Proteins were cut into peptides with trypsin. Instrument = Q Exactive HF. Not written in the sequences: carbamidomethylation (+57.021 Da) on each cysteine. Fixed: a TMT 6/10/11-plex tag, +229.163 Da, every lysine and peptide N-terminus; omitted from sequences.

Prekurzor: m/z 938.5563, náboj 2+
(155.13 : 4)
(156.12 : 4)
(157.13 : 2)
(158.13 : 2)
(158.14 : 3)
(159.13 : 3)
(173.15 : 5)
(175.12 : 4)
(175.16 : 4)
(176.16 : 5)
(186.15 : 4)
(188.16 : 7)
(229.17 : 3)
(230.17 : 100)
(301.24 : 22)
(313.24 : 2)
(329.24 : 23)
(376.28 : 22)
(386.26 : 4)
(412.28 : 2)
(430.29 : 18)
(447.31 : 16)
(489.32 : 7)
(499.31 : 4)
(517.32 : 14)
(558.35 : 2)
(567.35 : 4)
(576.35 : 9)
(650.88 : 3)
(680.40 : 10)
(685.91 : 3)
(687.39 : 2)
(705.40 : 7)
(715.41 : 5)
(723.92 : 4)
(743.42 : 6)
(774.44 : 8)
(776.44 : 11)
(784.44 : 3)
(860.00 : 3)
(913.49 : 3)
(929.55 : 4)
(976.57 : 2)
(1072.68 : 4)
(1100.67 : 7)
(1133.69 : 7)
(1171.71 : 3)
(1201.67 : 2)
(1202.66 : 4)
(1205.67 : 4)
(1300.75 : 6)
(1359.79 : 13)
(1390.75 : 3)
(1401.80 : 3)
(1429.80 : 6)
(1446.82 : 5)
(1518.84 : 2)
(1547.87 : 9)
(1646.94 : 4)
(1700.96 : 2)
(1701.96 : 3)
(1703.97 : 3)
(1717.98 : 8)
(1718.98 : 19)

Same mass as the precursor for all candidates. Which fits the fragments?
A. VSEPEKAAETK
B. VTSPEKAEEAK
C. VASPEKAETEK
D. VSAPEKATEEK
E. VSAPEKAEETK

Answer: B

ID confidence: very strong, 99%
Annotated peaks: 230.17 (intact tag) | 329.24 (b1) | 376.28 (y1) | 301.24 (a1) | 430.29 (b2) | 447.31 (y2) | 517.32 (b3) | 1359.79 (y8) | 776.44 (y5) | 680.40 (y8++) | 576.35 (y3) | 1547.87 (y10) | 774.44 (y10++) | 489.32 (a3) | 705.40 (y4) | 1133.69 (y6) | 1100.67 (b6) | 743.42 (b5) | 1429.80 (b9) | 1300.75 (b8) | 1446.82 (y9) | 499.31 (b3-H2O) | 929.55 (precursor-H2O++) | 723.92 (y9++) | 1072.68 (a6) | 567.35 (y6++) | 913.49 (int(PEKAEE)) | 1171.71 (b7) | 1401.80 (a9) | 650.88 (b8++) | 784.44 (int(PEKAE)) | 412.28 (b2-H2O) | 558.35 (y3-H2O) | 687.39 (y4-H2O)